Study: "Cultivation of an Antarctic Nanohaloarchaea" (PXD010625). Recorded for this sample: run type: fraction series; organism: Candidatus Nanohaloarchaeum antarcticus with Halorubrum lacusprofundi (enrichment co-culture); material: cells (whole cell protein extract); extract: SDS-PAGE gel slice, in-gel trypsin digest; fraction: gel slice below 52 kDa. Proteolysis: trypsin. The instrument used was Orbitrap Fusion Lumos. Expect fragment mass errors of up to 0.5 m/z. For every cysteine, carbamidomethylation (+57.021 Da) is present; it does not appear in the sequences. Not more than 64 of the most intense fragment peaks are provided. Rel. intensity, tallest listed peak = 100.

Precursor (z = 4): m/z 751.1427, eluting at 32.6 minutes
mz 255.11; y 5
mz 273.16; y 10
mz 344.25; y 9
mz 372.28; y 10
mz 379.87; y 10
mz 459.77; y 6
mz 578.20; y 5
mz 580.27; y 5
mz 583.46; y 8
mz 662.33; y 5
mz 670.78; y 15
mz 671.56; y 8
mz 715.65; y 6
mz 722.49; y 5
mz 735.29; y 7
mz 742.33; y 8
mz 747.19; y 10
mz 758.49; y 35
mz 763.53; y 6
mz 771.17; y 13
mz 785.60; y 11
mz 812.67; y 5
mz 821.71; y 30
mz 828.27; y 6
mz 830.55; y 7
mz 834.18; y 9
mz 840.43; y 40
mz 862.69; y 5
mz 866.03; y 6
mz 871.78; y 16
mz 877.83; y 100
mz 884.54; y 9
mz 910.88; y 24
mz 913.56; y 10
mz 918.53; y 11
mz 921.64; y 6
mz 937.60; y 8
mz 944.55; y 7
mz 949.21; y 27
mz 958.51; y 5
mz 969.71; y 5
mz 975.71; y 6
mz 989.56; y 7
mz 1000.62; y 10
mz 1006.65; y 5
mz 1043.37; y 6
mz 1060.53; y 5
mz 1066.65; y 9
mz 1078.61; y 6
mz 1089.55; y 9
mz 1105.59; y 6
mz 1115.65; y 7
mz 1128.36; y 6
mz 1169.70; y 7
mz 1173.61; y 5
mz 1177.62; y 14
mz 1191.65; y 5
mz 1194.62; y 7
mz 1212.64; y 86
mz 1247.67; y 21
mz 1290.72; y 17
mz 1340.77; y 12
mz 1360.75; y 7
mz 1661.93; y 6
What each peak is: b3-H2O (255.11), b3 (273.16), a4 (344.25), b4 (372.28), y7²⁺ (379.87), b14-H2O²⁺ (722.49), y7 (758.49), b7 (763.53), y14²⁺ (771.17), y22³⁺ (785.60), y15-H2O²⁺ (812.67), y15²⁺ (821.71), y24³⁺ or y16²⁺ (877.83), y25³⁺ (910.88), y17²⁺ (913.56), y18²⁺ (949.21), y9 (1000.62), y19²⁺ (1006.65), b10 (1105.59), y10 (1115.65), y22²⁺ (1177.62), y11-H2O (1194.62), y11 (1212.64), b12 (1247.67), y12 (1340.77), b13 (1360.75), b16 (1661.93)
Assignment: GTNVIYDRADAAITTVKPDELPTNAVEK, almost certain
Theoretical neutral mass: 3000.5404 Da; Intensity explained: 61%